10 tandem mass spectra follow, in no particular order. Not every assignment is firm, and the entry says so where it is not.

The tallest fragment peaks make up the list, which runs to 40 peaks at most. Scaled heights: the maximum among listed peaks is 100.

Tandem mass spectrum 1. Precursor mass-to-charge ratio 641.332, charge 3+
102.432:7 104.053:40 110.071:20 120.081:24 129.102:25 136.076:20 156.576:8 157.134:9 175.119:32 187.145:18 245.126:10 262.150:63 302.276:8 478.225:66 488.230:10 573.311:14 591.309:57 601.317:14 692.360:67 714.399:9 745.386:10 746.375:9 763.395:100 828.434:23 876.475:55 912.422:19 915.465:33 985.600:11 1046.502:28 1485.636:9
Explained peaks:
* 175.119 = y1 +R
* 262.150 = y2 +S
* 478.225 = y4 +SE
* 591.309 = y5 +L
* 692.360 = y6 +T
* 763.395 = y7 +A
* 876.475 = y8 +L
* 488.230 = b4
* 601.317 = b5 +I
* 714.399 = b6 +L
* 828.434 = b7 +N
* 915.465 = b8 +S
* 1046.502 = b9 +M
* 245.126 = y2-NH3
* 745.386 = y7-H2O
* 746.375 = y7-NH3
* 104.053 = immonium M
Peptide call: GRME(me)ILNSMLATLSESR
P(correct): 0.45
Competing matches: GR(me)MEILNSMLATLSESR 0.40
Positional isomers that this scan does not fully resolve.
Organism: Bacillus subtilis

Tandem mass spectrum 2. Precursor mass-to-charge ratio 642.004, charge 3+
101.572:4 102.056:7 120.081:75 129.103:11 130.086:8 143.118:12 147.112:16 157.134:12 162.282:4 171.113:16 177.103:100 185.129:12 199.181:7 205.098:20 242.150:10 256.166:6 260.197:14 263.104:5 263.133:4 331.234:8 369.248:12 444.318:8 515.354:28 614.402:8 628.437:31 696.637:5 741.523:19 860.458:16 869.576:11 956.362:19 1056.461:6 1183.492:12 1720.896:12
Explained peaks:
* 147.112 = y1 +K
* 260.197 = y2 +L
* 331.234 = y3 +A
* 444.318 = y4 +L
* 515.354 = y5 +A
* 628.437 = y6 +I
* 741.523 = y7 +I
* 869.576 = y9 +GA
* 860.458 = y17++
* 205.098 = b2 +GF
* 956.362 = b9
* 1183.492 = b12 +VGA
* 129.103 = y1-H2O
* 130.086 = y1-NH3
* 177.103 = a2
* 157.134 = int AL-CO
* 185.129 = int AL
* 242.150 = int GAI
* 256.166 = int ALA
* 369.248 = int AIIA
* 102.056 = immonium E
* 120.081 = immonium F
Peptide call: GFDGDALEEVGAIIALALK with a sodium ion in place of a proton (+21.982 Da); the site is not settled
P(correct): 0.90
Organism: Bacillus subtilis

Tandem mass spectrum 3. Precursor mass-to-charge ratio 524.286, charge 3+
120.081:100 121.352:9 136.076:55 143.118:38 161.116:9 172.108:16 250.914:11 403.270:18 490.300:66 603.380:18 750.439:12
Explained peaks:
* 403.270 = y3 +LTR(me)
* 490.300 = y4 +S
* 603.380 = y5 +L
* 750.439 = y6 +F
* 172.108 = y1-NH3
* 143.118 = a2
* 120.081 = immonium F
* 136.076 = immonium Y
Peptide call: GLIGYSTEFLSLTR(me)
P(correct): 0.40

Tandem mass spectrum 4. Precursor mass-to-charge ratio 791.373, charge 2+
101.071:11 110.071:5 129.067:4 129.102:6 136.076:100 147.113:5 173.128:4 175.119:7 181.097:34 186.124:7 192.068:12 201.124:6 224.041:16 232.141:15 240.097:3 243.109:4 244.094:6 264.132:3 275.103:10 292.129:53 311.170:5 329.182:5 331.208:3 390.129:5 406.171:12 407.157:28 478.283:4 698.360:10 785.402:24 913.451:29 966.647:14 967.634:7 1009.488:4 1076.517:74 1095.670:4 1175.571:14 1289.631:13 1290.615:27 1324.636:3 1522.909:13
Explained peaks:
* 175.119 = y1 +R
* 232.141 = y2 +G
* 331.208 = y3 +V
* 478.283 = y4 +F
* 698.360 = y6 +GY
* 785.402 = y7 +S
* 913.451 = y8 +Q
* 1076.517 = y9 +Y
* 1175.571 = y10 +V
* 1290.615 = y11 +N(deam)
* 292.129 = b2 +YQ
* 407.157 = b3 +N(deam)
* 275.103 = b2-NH3
* 390.129 = b3-NH3
* 264.132 = a2
* 244.094 = int QN(deam)
* 101.071 = immonium Q
* 136.076 = immonium Y
Peptide call: YQN(deam)VYQSGYFVGR
P(correct): 0.99
Modified residues: deamidation on N3; Share of listed intensity explained: 70%; Cleavages seen: 10 of 12; Organism: Bacillus subtilis

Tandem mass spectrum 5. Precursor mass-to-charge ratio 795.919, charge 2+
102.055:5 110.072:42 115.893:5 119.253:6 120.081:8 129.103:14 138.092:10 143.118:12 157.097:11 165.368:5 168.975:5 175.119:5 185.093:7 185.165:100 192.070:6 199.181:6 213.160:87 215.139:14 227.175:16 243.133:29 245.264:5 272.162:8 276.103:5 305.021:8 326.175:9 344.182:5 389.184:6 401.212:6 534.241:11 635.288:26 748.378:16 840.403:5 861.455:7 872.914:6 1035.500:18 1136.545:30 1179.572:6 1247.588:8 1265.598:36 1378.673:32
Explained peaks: none
Peptide call: no reliable match

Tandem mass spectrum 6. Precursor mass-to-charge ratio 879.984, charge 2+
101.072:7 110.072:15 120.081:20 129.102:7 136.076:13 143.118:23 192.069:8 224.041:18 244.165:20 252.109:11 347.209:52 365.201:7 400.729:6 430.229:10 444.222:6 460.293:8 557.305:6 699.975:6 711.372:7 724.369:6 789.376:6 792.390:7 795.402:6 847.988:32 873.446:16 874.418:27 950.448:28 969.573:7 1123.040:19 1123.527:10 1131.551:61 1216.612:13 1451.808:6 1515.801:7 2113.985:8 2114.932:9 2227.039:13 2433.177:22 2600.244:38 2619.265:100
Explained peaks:
* 430.229 = y4
* 789.376 = y7 +PDF
* 969.573 = b9
* 129.102 = y1-H2O
* 120.081 = immonium F
Peptide call: TRGVIILTDPDFPGEK picked at isotope +1
P(correct): 0.35

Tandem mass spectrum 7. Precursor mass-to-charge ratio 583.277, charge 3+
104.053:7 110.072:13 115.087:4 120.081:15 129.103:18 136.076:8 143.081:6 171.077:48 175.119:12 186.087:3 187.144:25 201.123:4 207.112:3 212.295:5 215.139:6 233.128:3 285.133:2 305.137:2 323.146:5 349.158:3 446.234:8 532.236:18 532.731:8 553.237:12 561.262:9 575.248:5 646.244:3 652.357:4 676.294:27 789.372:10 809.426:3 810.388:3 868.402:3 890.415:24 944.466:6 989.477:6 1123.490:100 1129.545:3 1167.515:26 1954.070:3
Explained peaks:
* 175.119 = y1 +R
* 446.234 = y3 +QE(me)
* 561.262 = y4 +D
* 676.294 = y5 +D
* 789.372 = y6 +L
* 890.415 = y7 +T
* 989.477 = y8 +V
* 143.081 = b2 +AA
* 646.244 = b6
* 115.087 = a2
* 104.053 = immonium M
Peptide call: AAENEMIVTLDDQE(me)R
P(correct): 0.85
Modified residues: methylation on E14; Share of listed intensity explained: 24%; Cleavages seen: 9 of 14; Organism: Bacillus subtilis

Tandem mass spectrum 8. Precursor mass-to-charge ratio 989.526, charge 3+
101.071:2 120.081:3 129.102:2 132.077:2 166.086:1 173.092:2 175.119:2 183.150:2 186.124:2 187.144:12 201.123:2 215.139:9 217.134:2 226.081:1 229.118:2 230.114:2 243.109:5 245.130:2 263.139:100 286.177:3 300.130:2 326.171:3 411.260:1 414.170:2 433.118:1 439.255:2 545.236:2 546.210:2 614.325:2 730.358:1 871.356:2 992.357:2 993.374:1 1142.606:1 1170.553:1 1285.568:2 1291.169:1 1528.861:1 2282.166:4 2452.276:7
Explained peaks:
* 175.119 = y1 +R
* 1528.861 = y13
* 2282.166 = y19
* 2452.276 = y21 +GI
* 215.139 = b2 +TL
* 286.177 = b3 +A
* 187.144 = a2
* 101.071 = immonium Q
* 120.081 = immonium F
Peptide call: TLATQGIQTYVFDELRPTPE(me)LSFAVR
P(correct): 0.15
Competing matches: TLATQGIQTYVFDE(me)LRPTPELSFAVR 0.10; TLATQGIQTYVFDELR(me)PTPELSFAVR 0.10
Positional isomers that this scan does not fully resolve.

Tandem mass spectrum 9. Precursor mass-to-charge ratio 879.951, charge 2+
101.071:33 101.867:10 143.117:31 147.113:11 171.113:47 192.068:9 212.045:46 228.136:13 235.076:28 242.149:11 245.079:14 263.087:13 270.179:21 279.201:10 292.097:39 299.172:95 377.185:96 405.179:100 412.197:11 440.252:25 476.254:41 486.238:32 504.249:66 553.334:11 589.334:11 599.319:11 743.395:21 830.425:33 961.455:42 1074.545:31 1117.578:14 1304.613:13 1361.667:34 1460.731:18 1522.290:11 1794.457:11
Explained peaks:
* 147.113 = y1 +K
* 743.395 = y7
* 830.425 = y8 +S
* 1074.545 = y10 +IM
* 1361.667 = y13 +GTE
* 1460.731 = y14 +V
* 171.113 = b2 +GI
* 299.172 = b3 +Q
* 143.117 = a2
* 101.071 = immonium Q
Peptide call: GIQVGTEIMSGPE(me)ADIK
P(correct): 0.50
Competing matches: GIQVGTEIMSGPEAD(me)IK 0.35
Positional isomers that this scan does not fully resolve.
Organism: Bacillus subtilis

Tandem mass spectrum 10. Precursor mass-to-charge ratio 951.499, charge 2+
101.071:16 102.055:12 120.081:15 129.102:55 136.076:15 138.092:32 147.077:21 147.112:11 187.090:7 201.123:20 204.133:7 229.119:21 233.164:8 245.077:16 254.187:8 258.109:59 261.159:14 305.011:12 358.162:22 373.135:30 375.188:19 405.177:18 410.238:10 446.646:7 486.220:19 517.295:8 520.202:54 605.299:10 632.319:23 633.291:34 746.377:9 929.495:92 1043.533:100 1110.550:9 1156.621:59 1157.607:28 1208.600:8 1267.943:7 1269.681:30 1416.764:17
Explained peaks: none
Peptide call: unassigned

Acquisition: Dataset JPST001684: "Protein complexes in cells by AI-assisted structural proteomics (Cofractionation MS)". Organism: Bacillus subtilis subsp. subtilis str. 168. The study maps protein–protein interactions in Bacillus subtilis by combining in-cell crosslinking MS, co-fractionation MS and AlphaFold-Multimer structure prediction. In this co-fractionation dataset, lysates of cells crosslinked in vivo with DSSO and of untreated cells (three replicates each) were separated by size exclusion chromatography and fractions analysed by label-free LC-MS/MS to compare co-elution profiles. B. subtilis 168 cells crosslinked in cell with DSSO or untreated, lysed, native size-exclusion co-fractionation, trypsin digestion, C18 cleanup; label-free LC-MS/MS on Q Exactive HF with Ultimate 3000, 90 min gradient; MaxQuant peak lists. Protease used: trypsin.